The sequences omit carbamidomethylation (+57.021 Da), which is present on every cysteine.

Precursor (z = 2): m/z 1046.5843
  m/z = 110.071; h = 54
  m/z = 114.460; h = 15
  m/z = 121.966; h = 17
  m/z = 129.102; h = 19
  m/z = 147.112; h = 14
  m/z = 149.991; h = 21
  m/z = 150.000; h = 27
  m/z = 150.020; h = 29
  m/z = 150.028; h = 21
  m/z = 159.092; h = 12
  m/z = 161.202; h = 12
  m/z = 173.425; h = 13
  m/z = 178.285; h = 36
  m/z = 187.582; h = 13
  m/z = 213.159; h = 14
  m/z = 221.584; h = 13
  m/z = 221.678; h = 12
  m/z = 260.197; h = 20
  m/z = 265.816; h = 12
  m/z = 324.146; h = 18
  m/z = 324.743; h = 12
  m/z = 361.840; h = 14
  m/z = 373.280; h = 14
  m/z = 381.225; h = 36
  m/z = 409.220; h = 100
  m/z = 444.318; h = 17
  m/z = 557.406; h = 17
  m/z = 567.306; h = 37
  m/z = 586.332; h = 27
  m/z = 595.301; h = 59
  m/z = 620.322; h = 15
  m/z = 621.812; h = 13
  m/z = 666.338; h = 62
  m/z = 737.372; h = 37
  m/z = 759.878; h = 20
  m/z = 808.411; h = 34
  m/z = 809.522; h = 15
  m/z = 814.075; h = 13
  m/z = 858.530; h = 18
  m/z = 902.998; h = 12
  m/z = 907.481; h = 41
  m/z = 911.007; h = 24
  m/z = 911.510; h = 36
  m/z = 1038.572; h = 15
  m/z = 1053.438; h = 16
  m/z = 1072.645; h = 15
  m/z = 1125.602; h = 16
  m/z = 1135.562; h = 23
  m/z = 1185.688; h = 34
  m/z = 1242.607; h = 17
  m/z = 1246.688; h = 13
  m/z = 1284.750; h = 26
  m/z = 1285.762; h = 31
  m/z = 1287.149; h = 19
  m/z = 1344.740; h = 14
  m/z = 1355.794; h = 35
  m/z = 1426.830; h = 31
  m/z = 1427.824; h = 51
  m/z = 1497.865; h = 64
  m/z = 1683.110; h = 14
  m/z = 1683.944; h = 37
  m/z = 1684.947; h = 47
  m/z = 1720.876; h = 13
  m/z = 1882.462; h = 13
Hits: {"SALHWAAAVNNVEATLALLK": "99%"}
PTMs: none | Elemental formula: C95H154N26O27 | Calculated monoisotopic mass: 2091.1477 Da | Precursor mass error: +3.0 ppm | Bond coverage: 14 of 19 | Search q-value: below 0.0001 | From protein: Neurogenic locus notch homolog protein 3 (NOTCH3, Q9UM47) | Position in protein: 1941-1960 | Organism: Homo sapiens | Order taken from the database: S1-L3, E13-T15
Interpreted peaks: 110.071: immonium H, 129.102: y1-H2O, 147.112: y1, 159.092: immonium W, 260.197: y2, 324.146: int(HW), 373.280: y3, 381.225: a4, 409.220: b4, 444.318: y4, 557.406: y5, 567.306: a5, 595.301: b5, 666.338: b6, 737.372: b7, 759.878: b15-NH3^2, 808.411: b8, 858.530: y8, 907.481: b9, 911.007: y17^2, 911.510: y17^2+i, 1135.562: b11, 1185.688: y11, 1284.750: y12, 1285.762: y12+i, 1355.794: y13, 1426.830: y14, 1427.824: y14+i, 1497.865: y15, 1683.944: y16, 1684.947: y16+i

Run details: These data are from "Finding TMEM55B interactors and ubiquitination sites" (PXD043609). In terms of species, the sample is from Homo sapiens. Recorded for this sample: strain: U2OS; material: cells; genotype: overexpression of TMEM55B-GFP; extract: GFP immunoprecipitation, gel bands. The proteins underwent trypsin digestion. Recorded with HCD fragmentation (instrument: Orbitrap Fusion Lumos).